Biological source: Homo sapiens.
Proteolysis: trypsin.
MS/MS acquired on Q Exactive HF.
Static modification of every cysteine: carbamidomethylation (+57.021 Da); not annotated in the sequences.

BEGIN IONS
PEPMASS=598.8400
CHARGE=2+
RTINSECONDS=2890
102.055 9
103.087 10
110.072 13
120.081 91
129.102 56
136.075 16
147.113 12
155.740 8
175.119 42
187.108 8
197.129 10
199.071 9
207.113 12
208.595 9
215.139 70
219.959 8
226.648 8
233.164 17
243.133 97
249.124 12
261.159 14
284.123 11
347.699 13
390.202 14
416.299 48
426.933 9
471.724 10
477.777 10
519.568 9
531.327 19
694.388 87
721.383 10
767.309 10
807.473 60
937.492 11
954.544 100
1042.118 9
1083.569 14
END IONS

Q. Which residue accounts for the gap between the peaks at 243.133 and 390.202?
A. The gap is 147.069, which matches phenylalanine (F), residue mass 147.068.

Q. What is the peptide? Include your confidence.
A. LEFLYDKLR (99%)

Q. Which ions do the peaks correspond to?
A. 175.119 -> y1 +R, 416.299 -> y3 +KL, 531.327 -> y4 +D, 694.388 -> y5 +Y, 347.699 -> y5++, 807.473 -> y6 +L, 954.544 -> y7 +F, 477.777 -> y7++, 243.133 -> b2 +LE, 390.202 -> b3 +F, 215.139 -> a2, 233.164 -> FL-CO internal, 261.159 -> FL internal, 102.055 -> imm. E, 120.081 -> imm. F, 136.075 -> imm. Y

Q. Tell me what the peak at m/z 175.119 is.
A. That peak, m/z 175.119, is y1: the last residue (R), charge 1+.

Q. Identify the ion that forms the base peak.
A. The peak at m/z 954.544 is assigned to y7, which represents the last 7 residues (FLYDKLR), charge 1+.